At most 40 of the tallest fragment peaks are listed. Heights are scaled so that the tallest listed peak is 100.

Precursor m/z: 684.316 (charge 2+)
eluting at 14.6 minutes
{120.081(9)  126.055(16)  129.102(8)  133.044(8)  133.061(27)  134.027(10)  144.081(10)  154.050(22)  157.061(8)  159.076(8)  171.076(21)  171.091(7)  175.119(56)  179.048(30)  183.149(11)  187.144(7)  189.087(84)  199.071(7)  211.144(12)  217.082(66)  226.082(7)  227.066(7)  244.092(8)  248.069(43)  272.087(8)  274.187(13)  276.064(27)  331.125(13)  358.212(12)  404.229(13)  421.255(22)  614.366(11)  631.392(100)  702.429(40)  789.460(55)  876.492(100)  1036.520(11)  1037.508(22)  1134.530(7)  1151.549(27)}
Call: SEN[Deamidated]C[Carbamidomethyl]SSAPIFVR
ID confidence: 95%
PTMs: deamidation on N3 and carbamidomethylation on C4
Chemical formula: C57H90N16O21S
Calculated monoisotopic mass: 1366.6187 Da
Measured neutral mass: 1366.617 Da
Annotated peaks:
* 876.492 = y8
* 631.392 = y5
* 189.087 = a2
* 217.082 = b2
* 175.119 = y1
* 789.460 = y7
* 248.069 = internal C[Carbamidomethyl]S
* 702.429 = y6
* 1151.549 = y10
* 276.064 = internal N[Deamidated]C[Carbamidomethyl]
* 421.255 = y3
* 274.187 = y2
* 404.229 = y3-NH3
* 211.144 = internal PI
* 358.212 = internal PIF
* 183.149 = internal PI-CO
* 614.366 = y5-NH3
* 1036.520 = y9
* 120.081 = Imm-F
* 133.044 = Imm-C(cam)
* 159.076 = internal SA
* 199.071 = b2-H2O
* 1134.530 = y10-NH3

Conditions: Enzyme: trypsin. Data acquired on Q Exactive.